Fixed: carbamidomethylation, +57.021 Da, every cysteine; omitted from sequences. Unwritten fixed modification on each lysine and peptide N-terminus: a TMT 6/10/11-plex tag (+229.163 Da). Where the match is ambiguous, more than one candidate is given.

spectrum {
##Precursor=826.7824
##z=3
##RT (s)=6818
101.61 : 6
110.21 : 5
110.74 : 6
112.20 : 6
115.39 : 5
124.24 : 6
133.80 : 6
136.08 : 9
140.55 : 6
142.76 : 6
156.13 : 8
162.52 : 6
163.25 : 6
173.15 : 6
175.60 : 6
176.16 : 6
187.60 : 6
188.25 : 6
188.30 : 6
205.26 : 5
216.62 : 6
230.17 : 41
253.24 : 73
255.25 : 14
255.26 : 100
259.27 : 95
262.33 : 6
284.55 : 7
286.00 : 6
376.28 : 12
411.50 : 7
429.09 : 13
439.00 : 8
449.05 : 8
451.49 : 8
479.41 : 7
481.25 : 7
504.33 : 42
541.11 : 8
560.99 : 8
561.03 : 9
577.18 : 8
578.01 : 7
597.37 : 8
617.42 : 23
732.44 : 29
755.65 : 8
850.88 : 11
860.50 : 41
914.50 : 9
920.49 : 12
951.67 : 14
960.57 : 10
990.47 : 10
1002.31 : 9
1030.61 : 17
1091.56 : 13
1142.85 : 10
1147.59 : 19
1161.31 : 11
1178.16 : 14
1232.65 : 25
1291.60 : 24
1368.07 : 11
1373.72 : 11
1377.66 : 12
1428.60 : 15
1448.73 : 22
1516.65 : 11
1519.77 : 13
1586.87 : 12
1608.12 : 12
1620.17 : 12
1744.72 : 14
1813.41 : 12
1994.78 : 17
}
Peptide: SNKEDDVSDAVQDIQK [99%]
Modified residues: only the fixed ones
Formula: C96[13C]12H179N24[15N]3O38
Theoretical neutral mass: 2477.3218 Da
Explained intensity: 26%
Cleavages seen: 9 of 15
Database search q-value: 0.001
Protein match: Uncharacterized protein (MGAL_10B004155, A0A8B6H9Y8)
Location: 115-130
Protein's organism: Mytilus galloprovincialis
Observed mass: 2477.325 Da
Annotated peaks: 230.17 is tag ion, 376.28 is y1, 504.33 is y2, 617.42 is y3, 732.44 is y4, 860.50 is y5, 1030.61 is y7, 1147.59 is b6, 1232.65 is y9, 1448.73 is b9, 1519.77 is b10

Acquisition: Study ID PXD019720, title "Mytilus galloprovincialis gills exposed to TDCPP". The sample was sourced from Mytilus galloprovincialis. The sample: run type: fraction series; material: gills; mixed conditions: control, solvent control (acetone) and TDCPP 10 µg/L at 7 and 28 days; extract: high pH reversed-phase peptide fraction; fraction: fraction 2. Digestion was done with trypsin. MS instrument: LTQ Orbitrap Elite.